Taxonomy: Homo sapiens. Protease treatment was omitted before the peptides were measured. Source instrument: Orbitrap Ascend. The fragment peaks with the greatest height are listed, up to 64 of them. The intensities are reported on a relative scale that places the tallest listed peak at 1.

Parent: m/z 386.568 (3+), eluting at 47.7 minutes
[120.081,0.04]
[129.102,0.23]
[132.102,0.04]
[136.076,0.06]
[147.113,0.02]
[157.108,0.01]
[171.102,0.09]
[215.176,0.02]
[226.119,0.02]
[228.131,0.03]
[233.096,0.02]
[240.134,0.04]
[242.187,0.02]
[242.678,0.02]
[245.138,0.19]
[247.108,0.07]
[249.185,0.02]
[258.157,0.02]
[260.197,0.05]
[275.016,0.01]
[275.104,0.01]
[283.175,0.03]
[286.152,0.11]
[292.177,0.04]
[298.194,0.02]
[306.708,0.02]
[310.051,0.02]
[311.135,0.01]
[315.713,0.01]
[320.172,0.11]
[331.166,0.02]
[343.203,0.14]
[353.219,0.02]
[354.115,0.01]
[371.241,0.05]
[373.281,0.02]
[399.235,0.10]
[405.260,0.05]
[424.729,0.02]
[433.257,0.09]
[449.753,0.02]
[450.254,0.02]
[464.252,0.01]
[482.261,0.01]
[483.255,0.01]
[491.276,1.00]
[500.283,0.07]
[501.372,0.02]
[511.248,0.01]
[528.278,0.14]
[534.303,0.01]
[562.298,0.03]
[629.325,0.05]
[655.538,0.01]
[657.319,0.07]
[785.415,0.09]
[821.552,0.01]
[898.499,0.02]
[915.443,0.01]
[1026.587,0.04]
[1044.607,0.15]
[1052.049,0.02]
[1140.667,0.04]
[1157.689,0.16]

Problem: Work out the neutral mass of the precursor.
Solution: 1156.682 Da = 3 × (m/z − 1.00728).

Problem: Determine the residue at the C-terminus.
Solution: The residue is leucine or isoleucine (L/I).

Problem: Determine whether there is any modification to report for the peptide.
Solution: No, none.

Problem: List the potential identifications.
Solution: RELEEKIKL, probability 99%

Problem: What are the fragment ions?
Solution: precursor 1157.689, b4 528.278, b2 286.152, b3 399.235, b6 785.415, b5 657.319, a4 500.283, y2 260.197, a5 629.325, a3 371.241, b8 1026.587, y1 132.102, y5-H2O²⁺ 306.708, b7 898.499, y2-H2O 242.187, y3 373.281, y4-NH3²⁺ 242.678, b7²⁺ 449.753, a2 258.157, y4 501.372, y5²⁺ 315.713, b4-NH3 511.248

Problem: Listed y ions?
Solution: y1, y2, y3, y4 and y5.

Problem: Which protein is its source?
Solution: Protein Shroom4 (SHROOM4, Q9ULL8), residues 1466 to 1474.

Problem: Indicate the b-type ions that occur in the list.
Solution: b2, b3, b4, b5, b6, b7 and b8.